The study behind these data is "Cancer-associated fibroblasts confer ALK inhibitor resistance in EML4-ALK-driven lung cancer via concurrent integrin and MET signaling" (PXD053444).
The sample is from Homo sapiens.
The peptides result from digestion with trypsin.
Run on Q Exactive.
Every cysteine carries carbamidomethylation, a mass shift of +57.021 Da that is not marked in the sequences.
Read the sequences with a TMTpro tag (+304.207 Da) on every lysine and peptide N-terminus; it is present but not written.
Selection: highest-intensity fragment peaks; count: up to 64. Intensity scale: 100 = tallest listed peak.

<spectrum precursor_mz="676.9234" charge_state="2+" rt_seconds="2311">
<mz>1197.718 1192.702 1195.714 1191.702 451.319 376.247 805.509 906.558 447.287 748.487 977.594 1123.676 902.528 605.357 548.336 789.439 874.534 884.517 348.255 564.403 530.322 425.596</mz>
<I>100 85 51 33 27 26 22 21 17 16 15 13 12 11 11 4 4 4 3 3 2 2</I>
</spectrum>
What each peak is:
348.255  a1+
376.247  b1+
447.287  b2+
451.319  y1+
548.336  y2-H2O+
874.534  a7+
884.517  b7-H2O+
902.528  b7+
906.558  y6+
977.594  y7+
Call: AAVAGLDK (25%); or AANLDLK (20%); or AAEVLNK (10%)
More than one peptide fits the precursor and some of the fragments.